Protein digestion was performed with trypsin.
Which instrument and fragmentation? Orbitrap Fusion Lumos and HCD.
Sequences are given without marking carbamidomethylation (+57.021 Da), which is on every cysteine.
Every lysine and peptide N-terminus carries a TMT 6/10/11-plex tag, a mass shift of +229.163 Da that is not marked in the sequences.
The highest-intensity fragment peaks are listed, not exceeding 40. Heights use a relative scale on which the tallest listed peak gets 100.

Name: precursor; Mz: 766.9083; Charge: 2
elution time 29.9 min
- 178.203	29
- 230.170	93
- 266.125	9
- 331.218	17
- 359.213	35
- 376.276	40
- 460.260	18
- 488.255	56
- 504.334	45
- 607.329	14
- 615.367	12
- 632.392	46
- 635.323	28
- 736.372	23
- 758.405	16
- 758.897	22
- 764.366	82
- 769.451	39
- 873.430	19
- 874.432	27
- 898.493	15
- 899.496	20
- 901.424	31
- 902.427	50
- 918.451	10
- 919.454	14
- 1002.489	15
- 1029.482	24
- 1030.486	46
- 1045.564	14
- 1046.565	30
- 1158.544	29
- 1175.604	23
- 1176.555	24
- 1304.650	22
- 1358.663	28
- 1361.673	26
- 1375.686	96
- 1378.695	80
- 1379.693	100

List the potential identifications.
EEFEHQQK
Probability correct: 0.99

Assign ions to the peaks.
- 376.276: y1
- 504.334: y2
- 632.392: y3
- 769.451: y4
- 898.493: y5
- 1045.564: y6
- 359.213: b1
- 488.255: b2
- 635.323: b3
- 764.366: b4
- 901.424: b5
- 1029.482: b6
- 615.367: y3-NH3
- 331.218: a1
- 460.260: a2
- 607.329: a3
- 736.372: a4
- 873.430: a5
- 230.170: intact tag

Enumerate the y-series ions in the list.
y1, y2, y3, y4, y5 and y6.

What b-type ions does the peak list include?
b1, b2, b3, b4, b5 and b6.